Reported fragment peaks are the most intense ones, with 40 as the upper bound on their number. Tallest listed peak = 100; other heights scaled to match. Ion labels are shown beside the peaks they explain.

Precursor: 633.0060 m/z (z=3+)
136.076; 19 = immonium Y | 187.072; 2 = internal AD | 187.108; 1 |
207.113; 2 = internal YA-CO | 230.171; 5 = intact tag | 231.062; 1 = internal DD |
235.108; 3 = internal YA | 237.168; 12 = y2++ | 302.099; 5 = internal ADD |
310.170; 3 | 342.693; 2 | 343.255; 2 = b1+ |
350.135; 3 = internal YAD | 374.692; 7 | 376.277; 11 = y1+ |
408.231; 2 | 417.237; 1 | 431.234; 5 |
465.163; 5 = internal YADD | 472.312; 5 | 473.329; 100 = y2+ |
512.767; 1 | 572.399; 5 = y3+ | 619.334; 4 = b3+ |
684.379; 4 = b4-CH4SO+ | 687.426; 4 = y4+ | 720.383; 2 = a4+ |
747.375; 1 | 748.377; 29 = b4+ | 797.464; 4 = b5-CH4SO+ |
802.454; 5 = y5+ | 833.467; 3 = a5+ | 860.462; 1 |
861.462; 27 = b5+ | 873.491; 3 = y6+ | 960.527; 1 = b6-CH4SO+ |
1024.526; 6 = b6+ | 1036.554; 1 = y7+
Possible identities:
#1 [+229.1629]-IEM[+15.9949]ELYADDVPK[+229.1629] - 99%
Modified residues: a TMT 6/10/11-plex tag on the N-terminus, oxidation on M3 and a TMT 6/10/11-plex tag on K12
Formula: C79[13C]8H139N15[15N]2O27S
Mass error: +0.3 ppm
Matched intensity: 90%
Bonds covered: 10 of 11
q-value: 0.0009
Observed mass: 1895.996 Da

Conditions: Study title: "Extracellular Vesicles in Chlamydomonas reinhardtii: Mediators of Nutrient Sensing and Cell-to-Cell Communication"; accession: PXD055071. The material is from Chlamydomonas reinhardtii. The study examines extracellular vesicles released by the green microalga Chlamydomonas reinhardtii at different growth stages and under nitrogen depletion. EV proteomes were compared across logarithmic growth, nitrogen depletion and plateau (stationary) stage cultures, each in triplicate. Sample details: material: extracellular vesicles from culture medium. The sample was digested using trypsin. These are HCD spectra acquired on Orbitrap Fusion.